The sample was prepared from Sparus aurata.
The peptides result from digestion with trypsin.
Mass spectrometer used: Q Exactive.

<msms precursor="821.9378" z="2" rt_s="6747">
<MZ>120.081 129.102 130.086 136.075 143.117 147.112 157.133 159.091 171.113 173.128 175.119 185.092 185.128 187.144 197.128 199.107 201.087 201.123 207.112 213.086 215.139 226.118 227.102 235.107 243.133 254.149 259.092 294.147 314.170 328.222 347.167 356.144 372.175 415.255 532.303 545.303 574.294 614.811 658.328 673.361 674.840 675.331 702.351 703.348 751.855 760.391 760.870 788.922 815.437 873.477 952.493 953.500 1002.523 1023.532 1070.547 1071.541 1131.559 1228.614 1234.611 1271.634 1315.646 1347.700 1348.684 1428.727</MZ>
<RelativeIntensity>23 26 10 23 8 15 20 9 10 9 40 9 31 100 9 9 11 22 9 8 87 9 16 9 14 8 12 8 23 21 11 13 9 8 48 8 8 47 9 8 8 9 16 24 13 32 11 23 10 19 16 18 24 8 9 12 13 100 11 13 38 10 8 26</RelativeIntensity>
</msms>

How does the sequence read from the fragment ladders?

A precursor at m/z 821.9378 with charge 2+ means a neutral mass of 1641.861 Da.

In the y series, reading runs from the C-terminus and begins at water plus a proton (19.018):
y1 175.119: +156.101 = R
y? 545.303: +370.184 = residues left unassigned
y? 673.361: +128.058 = Q
y? 760.391: +87.030 = S
y? 873.477: +113.086 = L/I
y? 1002.523: +129.046 = E
y? 1131.559: +129.036 = E
y? 1228.614: +97.055 = P
y? 1315.646: +87.032 = S
y? 1428.727: +113.081 = L/I
Mass difference, last y ion to MH+: 214.14 = tentatively L/I + T, order unknown

b ladder, starting at 1.007 for a proton, read from the N-terminus:
b2 215.139: +214.132 = tentatively L/I + T, order unknown
b3 328.222: +113.083 = L/I
b4 415.255: +87.033 = S

The steps fix [214.132 Da]LSPEELSQ[370.184 Da]R, where a mass stands for residues that they leave open. Leu and Ile weigh the same, so both are written L.

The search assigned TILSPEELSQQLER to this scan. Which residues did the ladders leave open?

- TI: calculated 214.132, observed 214.132
- QLE: calculated 370.185, observed 370.184
The whole peptide comes to 1641.857 Da, against 1641.861 measured.

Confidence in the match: high
Peak assignments: 173.128 internal-LS-CO; 175.119 y1; 185.092 internal-SP; 187.144 a2; 197.128 b2-H2O; 199.107 internal-PE-CO; 201.123 internal-LS; 215.139 b2; 227.102 internal-PE; 243.133 internal-EL; 259.092 internal-EE; 328.222 b3; 356.144 internal-PEE; 372.175 internal-EEL; 415.255 b4; 545.303 y4; 614.811 y10 2+; 658.328 y11 2+; 673.361 y5; 760.391 y6; 873.477 y7; 952.493 b9-H2O; 953.500 b9-H2O iso1; 1002.523 y8; 1131.559 y9; 1228.614 y10; 1315.646 y11; 1428.727 y12